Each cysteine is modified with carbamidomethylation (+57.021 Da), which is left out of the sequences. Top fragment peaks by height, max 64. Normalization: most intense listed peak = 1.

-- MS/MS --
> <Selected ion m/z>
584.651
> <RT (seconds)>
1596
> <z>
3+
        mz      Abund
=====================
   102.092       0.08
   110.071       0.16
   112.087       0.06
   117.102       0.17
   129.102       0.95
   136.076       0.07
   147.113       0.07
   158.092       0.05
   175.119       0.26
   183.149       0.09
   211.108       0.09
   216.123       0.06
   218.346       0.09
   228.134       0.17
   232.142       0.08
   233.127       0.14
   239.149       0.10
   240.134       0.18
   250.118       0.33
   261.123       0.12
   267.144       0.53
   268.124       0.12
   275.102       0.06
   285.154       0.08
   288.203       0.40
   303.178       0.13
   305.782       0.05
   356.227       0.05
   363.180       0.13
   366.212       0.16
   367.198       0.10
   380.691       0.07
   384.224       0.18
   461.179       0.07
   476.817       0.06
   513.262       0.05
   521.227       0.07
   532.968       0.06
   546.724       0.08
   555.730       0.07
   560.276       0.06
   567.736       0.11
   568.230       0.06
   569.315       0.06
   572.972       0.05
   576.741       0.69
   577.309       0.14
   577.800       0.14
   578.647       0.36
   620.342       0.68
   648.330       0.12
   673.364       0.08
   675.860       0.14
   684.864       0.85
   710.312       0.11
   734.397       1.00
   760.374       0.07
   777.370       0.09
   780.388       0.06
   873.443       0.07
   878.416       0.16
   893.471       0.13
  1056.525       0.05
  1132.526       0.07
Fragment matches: y1 +R = 175.119, y3 +GA = 303.178, y5 +QE = 560.276, y6 +L = 673.364, y8 +AE = 873.443, y11++ +PLR = 620.342, y12++ +E = 684.864, y13++ +V = 734.397, b2 +(fo)-QK = 285.154, b3 +V = 384.224, b4 +E = 513.262, y1-NH3 = 158.092, y12-H2O++ = 675.860, b2-H2O = 267.144, b2-NH3 = 268.124, b3-H2O = 366.212, b3-NH3 = 367.198, a3 = 356.227, parent-H2O+++ = 578.647, imm R-NH3 = 112.087
Best candidate: (fo)-QKVEPLRAELQEGAR - 85%
PTMs: formylation on the N-terminus | Theoretical neutral mass: 1750.9326 Da | Bonds covered: 8 of 14 | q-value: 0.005 | Precursor neutral mass: 1750.931 Da | Order not shown by the fragments: Q1-K2, P5-R7, A8-E9, Q11-E12, G13-A14

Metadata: The sample material stems from Homo sapiens. Experimental condition: material: HDL from plasma; clinical group: hemodialysis, non-diabetic. Proteins were subjected to digestion with trypsin. Instrument | Q Exactive.